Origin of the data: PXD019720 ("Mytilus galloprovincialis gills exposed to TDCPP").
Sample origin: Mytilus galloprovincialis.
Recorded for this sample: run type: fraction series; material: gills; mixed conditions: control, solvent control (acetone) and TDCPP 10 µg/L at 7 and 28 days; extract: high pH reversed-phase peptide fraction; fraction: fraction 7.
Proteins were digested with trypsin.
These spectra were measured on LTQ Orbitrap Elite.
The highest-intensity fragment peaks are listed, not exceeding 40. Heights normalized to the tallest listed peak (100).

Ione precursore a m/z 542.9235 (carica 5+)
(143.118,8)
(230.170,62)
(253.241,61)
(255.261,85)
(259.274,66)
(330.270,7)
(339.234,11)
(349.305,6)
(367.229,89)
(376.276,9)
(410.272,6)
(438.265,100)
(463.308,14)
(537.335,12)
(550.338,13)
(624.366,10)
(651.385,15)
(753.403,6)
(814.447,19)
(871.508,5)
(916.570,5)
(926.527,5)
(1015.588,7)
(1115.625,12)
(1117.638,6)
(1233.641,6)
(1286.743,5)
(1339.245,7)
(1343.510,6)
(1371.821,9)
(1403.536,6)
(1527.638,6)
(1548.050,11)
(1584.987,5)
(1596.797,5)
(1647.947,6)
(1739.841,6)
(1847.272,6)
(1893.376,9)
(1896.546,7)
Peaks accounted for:
cleaved tag: 230.170
a1: 339.234
b1: 367.229
y1: 376.276
a2: 410.272
b2: 438.265
y2: 463.308
b3: 537.335
y3: 550.338
b4: 624.366
y4: 651.385
b5: 753.403
y5: 814.447
y8: 1371.821
Proposed peptides:
1) (+229.16)-HAVSEGTK(+229.16)AVTK(+229.16)YTSSK(+229.16) 99%
Modifications: a TMT 6/10/11-plex tag on the N-terminus, a TMT 6/10/11-plex tag on K8, a TMT 6/10/11-plex tag on K12 and a TMT 6/10/11-plex tag on K17
Monoisotopic mass: 2709.5837 Da
Share of listed intensity explained: 51%
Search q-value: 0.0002
From protein: Histone H2B (H2B, Q6WV89)
Organism: Mytilus galloprovincialis
Precursor neutral mass: 2709.581 Da
Order not fixed by the main ion series: G6-A9, V10-K12